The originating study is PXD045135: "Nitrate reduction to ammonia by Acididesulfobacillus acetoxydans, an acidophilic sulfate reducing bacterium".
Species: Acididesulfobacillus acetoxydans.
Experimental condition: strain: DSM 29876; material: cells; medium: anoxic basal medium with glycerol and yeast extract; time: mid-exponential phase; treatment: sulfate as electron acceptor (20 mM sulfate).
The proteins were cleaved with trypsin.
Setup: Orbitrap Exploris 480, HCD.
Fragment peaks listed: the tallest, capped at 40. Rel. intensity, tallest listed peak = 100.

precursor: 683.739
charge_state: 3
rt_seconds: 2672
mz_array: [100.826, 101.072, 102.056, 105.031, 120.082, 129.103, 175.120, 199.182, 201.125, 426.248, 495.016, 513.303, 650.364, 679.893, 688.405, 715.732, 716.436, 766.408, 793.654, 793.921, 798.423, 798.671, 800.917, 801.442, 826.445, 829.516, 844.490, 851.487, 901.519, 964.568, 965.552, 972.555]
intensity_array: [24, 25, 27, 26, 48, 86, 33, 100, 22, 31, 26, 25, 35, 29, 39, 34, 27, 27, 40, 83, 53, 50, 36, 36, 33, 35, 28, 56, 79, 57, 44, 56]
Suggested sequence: LRPQDLGALLAGGVTELAVR
How sure: probable
Monoisotopic mass: 2048.1742 Da
Bond coverage: 7 of 19
Protein match: Molybdopterin molybdenumtransferase (DEACI_1417, A0A8S0W7T0)
Location: 151-170
Species: Acididesulfobacillus acetoxydans
Ions assigned: 901.519 y9 | 964.568 b9 | 851.487 b8 | 972.555 y10 | 688.405 y6 | 175.120 y1 | 426.248 b8++ | 844.490 y8 | 102.056 imm. E | 101.072 imm. Q